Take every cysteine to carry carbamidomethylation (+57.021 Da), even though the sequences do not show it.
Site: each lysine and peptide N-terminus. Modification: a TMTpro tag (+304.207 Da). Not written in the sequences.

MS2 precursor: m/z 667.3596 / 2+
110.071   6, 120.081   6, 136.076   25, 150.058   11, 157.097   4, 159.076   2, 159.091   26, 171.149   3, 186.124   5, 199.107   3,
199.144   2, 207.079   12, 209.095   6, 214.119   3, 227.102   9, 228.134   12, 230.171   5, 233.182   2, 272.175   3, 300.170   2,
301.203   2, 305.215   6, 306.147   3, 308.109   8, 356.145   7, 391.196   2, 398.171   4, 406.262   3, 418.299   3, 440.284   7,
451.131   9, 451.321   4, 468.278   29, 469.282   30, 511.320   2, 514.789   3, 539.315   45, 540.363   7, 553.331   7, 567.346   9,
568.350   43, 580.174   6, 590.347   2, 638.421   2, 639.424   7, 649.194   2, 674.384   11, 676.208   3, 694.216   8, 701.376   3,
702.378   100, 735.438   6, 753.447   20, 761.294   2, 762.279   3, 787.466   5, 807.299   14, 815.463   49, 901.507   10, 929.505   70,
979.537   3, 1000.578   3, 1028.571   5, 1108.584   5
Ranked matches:
1. YAYLNVVGM	99%
PTMs: only the fixed ones; Intensity explained: 59%; Cleavages seen: 8 of 8; Protein match: ATP-dependent 6-phosphofructokinase, platelet type (PFKP, Q01813); Location: 162-170; Observed mass: 1332.705 Da; Termini: one end was not made by the enzyme; Residues the ladder does not order: none
Assignments:
m/z 136.076: imm. Y
m/z 150.058: y1
m/z 157.097: int. VG
m/z 171.149: int. VV-CO
m/z 186.124: int. NV-CO
m/z 199.144: int. VV
m/z 207.079: y2
m/z 214.119: int. NV
m/z 228.134: int. LN
m/z 305.215: intact tag
m/z 306.147: y3
m/z 391.196: int. YLN
m/z 440.284: a1
m/z 468.278: b1
m/z 511.320: a2
m/z 539.315: b2
m/z 674.384: a3
m/z 702.378: b3
m/z 787.466: a4
m/z 815.463: b4
m/z 901.507: a5
m/z 929.505: b5
m/z 1000.578: a6
m/z 1028.571: b6

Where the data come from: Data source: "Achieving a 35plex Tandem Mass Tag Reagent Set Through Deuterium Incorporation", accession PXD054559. Source organism: Homo sapiens. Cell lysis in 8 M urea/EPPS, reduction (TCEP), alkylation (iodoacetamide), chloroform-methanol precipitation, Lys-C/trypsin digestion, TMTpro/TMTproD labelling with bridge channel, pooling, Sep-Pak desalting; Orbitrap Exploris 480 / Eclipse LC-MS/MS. Sample details: material: cells. Digestion enzyme: trypsin. Peptide fragmentation: HCD.